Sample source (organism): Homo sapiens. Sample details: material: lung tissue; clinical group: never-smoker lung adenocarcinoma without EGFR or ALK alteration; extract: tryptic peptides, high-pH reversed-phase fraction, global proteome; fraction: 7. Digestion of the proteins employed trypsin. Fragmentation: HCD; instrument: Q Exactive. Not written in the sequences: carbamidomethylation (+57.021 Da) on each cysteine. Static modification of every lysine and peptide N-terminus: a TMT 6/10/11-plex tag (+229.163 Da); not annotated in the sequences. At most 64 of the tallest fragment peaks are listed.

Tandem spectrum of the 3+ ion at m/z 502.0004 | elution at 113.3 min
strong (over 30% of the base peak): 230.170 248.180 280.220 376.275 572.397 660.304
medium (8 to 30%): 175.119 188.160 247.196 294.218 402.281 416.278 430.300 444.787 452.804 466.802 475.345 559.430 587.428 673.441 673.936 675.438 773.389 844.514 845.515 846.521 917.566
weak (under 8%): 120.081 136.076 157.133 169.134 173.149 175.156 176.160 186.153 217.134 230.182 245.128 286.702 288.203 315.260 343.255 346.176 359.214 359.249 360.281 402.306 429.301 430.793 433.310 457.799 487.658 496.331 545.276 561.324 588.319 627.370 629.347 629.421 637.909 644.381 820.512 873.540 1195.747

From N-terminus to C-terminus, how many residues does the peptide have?
It contains 7 residues.

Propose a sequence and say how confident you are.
{"KPFTPVK": "99%"}

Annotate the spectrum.
y1 376.28
y2 475.35
y3 572.40
y3 2+ 286.70
y4 673.44
y5 820.51
y6 917.57
b1 587.43
b1 2+ 294.22
b3 2+ 416.28
b4 2+ 466.80
y1-NH3 359.25
b4-H2O 2+ 457.80
a1 559.43
internal PFT 346.18
imm(F) 120.08
intact tag 230.17